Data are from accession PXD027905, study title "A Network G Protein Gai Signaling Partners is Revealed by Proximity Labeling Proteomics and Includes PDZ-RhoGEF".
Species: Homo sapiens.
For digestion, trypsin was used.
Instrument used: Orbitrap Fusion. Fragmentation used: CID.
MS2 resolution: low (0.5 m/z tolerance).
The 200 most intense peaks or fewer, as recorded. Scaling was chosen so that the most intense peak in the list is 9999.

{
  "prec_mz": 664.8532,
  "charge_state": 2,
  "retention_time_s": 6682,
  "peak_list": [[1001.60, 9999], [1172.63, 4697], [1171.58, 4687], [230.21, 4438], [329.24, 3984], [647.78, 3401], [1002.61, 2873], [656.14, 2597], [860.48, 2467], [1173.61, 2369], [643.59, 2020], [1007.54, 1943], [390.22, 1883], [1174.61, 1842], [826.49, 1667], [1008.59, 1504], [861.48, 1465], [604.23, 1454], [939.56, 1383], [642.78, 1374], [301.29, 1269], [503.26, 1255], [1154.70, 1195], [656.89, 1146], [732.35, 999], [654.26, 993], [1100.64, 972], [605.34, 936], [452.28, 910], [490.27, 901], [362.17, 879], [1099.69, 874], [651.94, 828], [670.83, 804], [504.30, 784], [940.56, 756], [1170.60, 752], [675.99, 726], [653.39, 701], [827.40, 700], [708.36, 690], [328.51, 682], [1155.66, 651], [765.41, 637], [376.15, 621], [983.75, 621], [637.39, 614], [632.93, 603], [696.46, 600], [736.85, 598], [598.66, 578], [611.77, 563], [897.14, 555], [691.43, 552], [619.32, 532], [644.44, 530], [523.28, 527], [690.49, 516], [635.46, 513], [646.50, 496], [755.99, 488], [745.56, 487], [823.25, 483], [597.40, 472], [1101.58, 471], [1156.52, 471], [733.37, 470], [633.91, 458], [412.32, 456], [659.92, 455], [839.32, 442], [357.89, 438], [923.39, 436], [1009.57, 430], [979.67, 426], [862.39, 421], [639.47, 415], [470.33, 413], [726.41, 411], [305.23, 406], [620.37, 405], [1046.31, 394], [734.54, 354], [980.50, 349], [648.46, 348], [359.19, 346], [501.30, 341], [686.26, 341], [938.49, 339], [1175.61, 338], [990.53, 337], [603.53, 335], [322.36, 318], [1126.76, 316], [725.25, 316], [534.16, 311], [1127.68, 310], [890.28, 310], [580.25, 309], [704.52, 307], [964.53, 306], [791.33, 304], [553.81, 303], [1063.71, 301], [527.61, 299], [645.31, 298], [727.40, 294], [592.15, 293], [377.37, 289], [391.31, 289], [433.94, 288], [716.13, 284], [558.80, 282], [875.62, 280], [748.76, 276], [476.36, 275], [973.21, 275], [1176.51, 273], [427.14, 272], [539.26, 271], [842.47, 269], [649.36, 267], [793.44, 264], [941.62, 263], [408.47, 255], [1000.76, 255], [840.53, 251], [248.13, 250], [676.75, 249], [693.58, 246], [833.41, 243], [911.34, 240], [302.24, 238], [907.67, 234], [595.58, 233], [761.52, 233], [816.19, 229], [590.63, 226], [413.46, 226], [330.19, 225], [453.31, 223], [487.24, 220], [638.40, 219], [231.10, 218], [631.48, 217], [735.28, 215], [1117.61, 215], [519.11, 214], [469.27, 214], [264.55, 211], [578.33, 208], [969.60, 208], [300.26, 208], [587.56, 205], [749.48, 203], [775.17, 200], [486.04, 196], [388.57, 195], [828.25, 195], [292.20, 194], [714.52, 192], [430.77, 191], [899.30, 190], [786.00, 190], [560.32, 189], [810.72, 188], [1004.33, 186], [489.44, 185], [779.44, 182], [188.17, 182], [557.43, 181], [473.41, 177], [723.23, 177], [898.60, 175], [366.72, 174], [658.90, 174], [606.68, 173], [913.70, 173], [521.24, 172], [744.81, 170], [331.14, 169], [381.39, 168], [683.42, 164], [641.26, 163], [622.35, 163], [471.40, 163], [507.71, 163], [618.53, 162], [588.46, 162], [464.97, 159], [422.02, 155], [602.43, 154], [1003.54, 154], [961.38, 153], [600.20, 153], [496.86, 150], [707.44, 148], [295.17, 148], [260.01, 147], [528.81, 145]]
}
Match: [TMT6plex]-C[Carbamidomethyl]ITQQFFR (confidence 99%)
Calculated monoisotopic mass: 1327.6910 Da
Matched intensity: 22%
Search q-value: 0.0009
Assignments: 305.23 (y2-NH3) | 362.17 (a1) | 390.22 (b1) | 391.31 (b1 isotope) | 452.28 (y3-NH3) | 453.31 (y3-NH3 isotope) | 469.27 (y3) | 503.26 (b2) | 597.40 (y4) | 604.23 (b3) | 656.14 (precursor-H2O 2+) | 708.36 (y5-NH3) | 732.35 (b4) | 733.37 (b4 isotope) | 826.49 (y6) | 827.40 (y6 isotope) | 842.47 (b5-H2O) | 860.48 (b5) | 861.48 (b5 isotope) | 939.56 (y7) | 940.56 (y7 isotope) | 990.53 (b6-NH3) | 1007.54 (b6) | 1008.59 (b6 isotope) | 1154.70 (b7) | 1155.66 (b7 isotope)